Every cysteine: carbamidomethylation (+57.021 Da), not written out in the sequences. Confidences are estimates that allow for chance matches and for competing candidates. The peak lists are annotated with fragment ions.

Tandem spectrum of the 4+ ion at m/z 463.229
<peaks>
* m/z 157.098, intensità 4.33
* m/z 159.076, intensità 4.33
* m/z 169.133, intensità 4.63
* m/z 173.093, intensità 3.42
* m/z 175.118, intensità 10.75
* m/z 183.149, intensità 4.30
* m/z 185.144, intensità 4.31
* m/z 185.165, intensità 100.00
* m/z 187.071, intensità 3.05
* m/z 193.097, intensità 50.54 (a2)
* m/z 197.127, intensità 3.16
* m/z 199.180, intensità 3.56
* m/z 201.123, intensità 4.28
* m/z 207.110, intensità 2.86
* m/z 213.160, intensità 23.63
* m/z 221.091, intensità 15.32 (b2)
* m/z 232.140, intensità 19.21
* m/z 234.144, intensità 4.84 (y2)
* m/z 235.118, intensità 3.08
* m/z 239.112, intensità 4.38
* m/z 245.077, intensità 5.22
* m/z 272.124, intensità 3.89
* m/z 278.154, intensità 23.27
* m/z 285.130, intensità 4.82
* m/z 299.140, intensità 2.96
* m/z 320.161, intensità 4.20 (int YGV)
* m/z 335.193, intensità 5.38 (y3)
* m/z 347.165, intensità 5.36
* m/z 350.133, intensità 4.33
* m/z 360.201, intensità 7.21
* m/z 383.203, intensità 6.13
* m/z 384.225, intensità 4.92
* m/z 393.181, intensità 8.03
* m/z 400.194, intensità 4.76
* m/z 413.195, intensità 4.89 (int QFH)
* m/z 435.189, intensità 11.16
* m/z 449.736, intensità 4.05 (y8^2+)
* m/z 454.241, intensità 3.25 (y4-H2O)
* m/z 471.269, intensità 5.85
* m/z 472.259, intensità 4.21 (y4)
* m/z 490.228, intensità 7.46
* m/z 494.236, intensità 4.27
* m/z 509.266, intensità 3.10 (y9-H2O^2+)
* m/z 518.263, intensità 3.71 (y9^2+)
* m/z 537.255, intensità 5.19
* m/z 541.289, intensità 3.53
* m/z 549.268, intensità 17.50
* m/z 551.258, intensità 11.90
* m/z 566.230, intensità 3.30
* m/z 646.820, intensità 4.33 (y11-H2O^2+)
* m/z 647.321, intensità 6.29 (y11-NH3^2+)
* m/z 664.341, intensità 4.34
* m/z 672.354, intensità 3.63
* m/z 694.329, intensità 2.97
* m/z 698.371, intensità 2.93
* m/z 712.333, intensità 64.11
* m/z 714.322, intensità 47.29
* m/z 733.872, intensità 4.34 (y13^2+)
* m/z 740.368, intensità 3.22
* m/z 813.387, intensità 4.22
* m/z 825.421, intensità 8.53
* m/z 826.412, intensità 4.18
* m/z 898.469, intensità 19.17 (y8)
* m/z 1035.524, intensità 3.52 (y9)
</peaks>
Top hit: GYYGVQFHPEVTHTSK (99%)
PTMs: none
Elemental formula: C85H120N22O25
Calculated mass: 1848.8795 Da
Intensity explained: 22%
Backbone bonds with an ion: 7 of 15
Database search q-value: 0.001
Protein: GMP synthase [glutamine-hydrolyzing] (guaA, Q1LND0)
Residues the ladder does not order: G1-Y2, G4-F7, P9-T12, S15-K16

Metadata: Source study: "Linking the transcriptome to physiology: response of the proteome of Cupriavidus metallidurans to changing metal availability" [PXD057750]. Species sampled: Cupriavidus metallidurans CH34. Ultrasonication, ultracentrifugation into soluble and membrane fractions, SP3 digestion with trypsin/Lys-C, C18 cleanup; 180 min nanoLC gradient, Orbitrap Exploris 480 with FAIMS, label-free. Experimental condition: medium: Tris-buffered mineral salt medium with sodium gluconate. Peptides were generated by digestion with trypsin. Spectra from Orbitrap Exploris 480, fragmentation method HCD.